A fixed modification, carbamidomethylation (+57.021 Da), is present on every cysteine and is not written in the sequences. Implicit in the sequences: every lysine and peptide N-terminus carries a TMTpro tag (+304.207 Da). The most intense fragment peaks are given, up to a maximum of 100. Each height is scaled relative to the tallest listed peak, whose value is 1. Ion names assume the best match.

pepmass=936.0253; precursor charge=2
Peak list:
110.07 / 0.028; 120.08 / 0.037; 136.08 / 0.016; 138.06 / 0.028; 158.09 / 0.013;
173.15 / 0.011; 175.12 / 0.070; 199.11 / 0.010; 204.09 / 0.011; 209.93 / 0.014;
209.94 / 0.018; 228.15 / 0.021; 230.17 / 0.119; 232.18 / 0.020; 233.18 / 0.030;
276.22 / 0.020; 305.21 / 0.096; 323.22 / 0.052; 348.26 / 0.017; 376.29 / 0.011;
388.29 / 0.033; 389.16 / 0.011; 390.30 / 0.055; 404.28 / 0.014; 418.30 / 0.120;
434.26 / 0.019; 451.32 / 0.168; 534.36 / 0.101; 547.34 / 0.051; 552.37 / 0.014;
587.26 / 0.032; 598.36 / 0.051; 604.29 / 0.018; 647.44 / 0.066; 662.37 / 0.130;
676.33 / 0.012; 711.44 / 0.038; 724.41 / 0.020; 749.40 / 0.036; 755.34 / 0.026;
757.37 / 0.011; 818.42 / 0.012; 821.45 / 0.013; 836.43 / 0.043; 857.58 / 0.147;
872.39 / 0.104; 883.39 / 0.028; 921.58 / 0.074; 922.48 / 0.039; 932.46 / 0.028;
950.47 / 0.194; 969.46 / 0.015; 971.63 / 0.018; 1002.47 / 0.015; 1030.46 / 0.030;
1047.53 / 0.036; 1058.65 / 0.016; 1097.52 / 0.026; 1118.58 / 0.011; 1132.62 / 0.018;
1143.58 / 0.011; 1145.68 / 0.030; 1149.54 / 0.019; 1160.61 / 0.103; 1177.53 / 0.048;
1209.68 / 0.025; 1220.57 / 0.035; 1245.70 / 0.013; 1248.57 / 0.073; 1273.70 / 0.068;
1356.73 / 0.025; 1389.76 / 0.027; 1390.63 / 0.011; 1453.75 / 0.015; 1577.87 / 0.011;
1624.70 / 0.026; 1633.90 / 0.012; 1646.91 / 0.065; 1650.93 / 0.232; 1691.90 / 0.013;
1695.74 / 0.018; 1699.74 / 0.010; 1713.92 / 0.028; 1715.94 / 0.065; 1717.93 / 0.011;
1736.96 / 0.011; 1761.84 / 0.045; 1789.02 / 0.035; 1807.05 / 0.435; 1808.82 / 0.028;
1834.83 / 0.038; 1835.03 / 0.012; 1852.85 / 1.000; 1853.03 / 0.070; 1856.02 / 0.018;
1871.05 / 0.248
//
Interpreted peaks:
1871.05 → p
950.47 → b(6)
451.32 → y(1)
857.58 → y(5)-CH4SO
662.37 → b(3)
418.30 → b(1)
1160.61 → b(8)
534.36 → y(2)-CH4SO
305.21 → cleaved tag
921.58 → y(5)
1273.70 → b(9)
647.44 → y(3)-CH4SO
390.30 → a(1)
547.34 → b(2)
598.36 → y(2)
836.43 → b(5)
922.48 → a(6)
711.44 → y(3)
749.40 → b(4)
1047.53 → b(7)
1145.68 → y(8)-CH4SO
932.46 → b(6)-H2O
1389.76 → y(10)-CH4SO
1356.73 → b(10)-CH4SO
1209.68 → y(8)
971.63 → y(6)-CH4SO
1132.62 → a(8)
1058.65 → y(7)-CH4SO
1453.75 → y(10)
1245.70 → a(9)
818.42 → b(5)-H2O
1143.58 → b(8)-NH3
Sequence: IEDSSNPLLM[Oxidation]K [firm, 99%]
PTMs: oxidation on M10
Elemental formula: C69[13C]14H141N15[15N]4O26S
Calculated mass: 1870.0367 Da
Error: -0.3 ppm
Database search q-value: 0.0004
Measured neutral mass: 1870.036 Da
Order taken from the database: none

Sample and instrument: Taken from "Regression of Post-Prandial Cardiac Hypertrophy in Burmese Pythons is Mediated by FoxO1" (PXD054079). Taxon: Python bivittatus. Experimental condition: material: heart ventricle tissue; mixed: pooled feeding timepoints (TMT multiplex). Digestion was done with trypsin. Data acquired on Q Exactive HF-X. Fragments with a clear isotope pattern were recalculated as singly charged ions.